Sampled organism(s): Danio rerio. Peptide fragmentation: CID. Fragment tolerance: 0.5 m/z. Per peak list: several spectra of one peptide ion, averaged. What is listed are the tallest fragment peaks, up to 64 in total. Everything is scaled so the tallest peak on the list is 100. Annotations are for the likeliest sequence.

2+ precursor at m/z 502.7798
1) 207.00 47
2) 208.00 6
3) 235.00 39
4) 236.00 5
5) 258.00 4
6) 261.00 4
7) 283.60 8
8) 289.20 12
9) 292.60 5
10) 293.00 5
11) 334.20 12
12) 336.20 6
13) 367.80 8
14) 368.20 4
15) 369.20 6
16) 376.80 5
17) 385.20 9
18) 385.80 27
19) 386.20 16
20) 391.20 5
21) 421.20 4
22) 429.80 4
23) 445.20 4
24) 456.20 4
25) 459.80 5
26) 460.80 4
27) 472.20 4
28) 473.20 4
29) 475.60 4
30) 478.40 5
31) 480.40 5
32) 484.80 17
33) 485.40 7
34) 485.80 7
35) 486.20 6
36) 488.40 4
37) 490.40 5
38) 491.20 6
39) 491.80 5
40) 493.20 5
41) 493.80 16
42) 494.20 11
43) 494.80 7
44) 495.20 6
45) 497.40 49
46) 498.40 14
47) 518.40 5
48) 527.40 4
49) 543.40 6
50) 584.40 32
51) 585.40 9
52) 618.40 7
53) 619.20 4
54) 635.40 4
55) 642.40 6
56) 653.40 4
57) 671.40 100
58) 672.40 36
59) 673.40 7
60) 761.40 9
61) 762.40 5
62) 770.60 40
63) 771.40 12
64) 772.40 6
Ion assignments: 207.00: a2 | 235.00: b2 | 334.20: b3 | 385.80: y7(2+) | 421.20: b4 | 493.80: prec-H2O(2+) | 497.40: y4 | 498.40: y4+i | 584.40: y5 | 585.40: y5+i | 653.40: y6-H2O | 671.40: y6 | 672.40: y6+i | 761.40: b7 | 762.40: b7+i | 770.60: y7 | 771.40: y7+i
First choice: SFVSSPRPK
Certainty: 99%
Competing matches: -
Modified residues: none
Bonds covered: 5 of 8